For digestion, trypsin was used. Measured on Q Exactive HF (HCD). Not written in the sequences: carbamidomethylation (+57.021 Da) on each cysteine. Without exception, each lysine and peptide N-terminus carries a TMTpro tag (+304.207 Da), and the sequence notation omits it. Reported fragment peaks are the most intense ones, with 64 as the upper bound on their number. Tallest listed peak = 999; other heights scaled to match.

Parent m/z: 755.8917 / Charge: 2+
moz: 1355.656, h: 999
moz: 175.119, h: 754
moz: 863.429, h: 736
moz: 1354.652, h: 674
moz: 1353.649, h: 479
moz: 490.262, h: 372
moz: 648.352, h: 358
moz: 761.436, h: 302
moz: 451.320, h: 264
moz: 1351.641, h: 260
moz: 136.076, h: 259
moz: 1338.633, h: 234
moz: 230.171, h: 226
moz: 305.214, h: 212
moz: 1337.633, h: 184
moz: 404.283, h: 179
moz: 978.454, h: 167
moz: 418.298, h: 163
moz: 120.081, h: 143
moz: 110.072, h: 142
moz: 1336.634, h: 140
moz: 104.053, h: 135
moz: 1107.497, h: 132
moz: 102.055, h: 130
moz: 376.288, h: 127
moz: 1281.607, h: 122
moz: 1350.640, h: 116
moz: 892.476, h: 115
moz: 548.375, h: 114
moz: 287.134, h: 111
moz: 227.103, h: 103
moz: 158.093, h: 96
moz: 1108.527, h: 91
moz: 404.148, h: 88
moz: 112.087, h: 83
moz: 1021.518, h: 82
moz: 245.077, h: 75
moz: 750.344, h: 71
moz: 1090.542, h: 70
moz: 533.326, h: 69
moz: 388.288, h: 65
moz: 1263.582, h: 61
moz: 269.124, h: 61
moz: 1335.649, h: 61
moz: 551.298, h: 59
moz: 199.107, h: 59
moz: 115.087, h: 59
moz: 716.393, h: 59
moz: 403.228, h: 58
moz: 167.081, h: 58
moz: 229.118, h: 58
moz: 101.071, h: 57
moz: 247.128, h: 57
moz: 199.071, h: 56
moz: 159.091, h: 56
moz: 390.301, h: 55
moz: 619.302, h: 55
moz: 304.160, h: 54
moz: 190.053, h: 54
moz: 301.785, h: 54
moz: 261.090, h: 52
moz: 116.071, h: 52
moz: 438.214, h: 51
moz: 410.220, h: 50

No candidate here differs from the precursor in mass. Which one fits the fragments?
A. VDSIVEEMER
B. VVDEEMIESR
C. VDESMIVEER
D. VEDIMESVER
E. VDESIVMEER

D fits best.

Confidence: high
Interpreted peaks:
Imm-E: 102.055
Imm-M: 104.053
Imm-R-NH3: 112.087
y1-NH3: 158.093
y1: 175.119
y2-NH3: 287.134
y2: 304.160
tag ion: 305.214
a1: 376.288
y3: 403.228
b1: 404.283
y4: 490.262
b2: 533.326
y5: 619.302
b3: 648.352
y6: 750.344
b4: 761.436
y7: 863.429
b5: 892.476
y8: 978.454
b6: 1021.518
b7-H2O: 1090.542
y9: 1107.497